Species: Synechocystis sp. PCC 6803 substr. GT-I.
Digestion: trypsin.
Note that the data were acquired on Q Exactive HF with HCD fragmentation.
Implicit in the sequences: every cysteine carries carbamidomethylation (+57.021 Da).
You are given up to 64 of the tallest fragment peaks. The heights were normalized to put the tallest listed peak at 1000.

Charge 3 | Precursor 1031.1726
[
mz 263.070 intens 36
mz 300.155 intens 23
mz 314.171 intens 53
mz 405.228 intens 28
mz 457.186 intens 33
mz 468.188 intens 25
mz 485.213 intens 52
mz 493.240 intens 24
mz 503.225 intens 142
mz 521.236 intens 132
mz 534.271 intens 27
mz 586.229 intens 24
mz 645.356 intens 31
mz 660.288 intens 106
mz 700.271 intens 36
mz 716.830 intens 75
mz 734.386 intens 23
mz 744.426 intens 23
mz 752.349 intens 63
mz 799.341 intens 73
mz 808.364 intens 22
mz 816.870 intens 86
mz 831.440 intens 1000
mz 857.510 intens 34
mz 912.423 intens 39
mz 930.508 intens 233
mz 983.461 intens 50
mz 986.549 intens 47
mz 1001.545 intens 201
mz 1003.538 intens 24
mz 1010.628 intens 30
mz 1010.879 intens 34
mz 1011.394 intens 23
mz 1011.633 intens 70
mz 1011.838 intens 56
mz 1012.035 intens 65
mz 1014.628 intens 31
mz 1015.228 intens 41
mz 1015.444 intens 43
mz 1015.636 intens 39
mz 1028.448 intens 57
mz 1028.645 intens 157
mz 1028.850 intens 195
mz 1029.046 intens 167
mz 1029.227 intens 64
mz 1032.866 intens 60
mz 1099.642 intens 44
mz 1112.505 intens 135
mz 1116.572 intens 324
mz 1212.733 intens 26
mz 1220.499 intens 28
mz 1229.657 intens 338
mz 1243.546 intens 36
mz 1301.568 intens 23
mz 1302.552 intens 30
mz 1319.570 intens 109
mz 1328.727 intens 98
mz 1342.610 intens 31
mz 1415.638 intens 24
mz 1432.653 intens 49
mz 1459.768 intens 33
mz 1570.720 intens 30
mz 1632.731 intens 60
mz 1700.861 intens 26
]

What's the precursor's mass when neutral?
Result 3090.496 Da; calc: (m/z − 1.00728) × 3.

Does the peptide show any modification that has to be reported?
Nope.

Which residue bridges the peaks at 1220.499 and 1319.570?
The difference is 99.071, which corresponds to valine (V), residue mass 99.068.

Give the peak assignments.
405.228 [y3], 534.271 [y4], 734.386 [y6], 831.440 [y7], 930.508 [y8], 1001.545 [y9], 1116.572 [y10], 1229.657 [y11], 1328.727 [y12], 1459.768 [y13], 521.236 [b6], 1220.499 [b12], 1319.570 [b13], 1432.653 [b14], 1632.731 [b16], 503.225 [b6-H2O], 1301.568 [b13-H2O], 1302.552 [b13-NH3], 1415.638 [b14-NH3], 493.240 [a6], 300.155 [int. IDA], 314.171 [int. LAE], 457.186 [int. PCAQ], 586.229 [int. PCAQE], 700.271 [int. PCAQEN]

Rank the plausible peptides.
GTSFGAPCAQENVLAEMVIDAVPSIEMVR
ID confidence: 99%
Other candidates: none in contention

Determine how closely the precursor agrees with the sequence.
Theory gives m/z 1031.1681; the error is then +4.4 ppm.

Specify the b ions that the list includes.
b6, b12, b13, b14 and b16.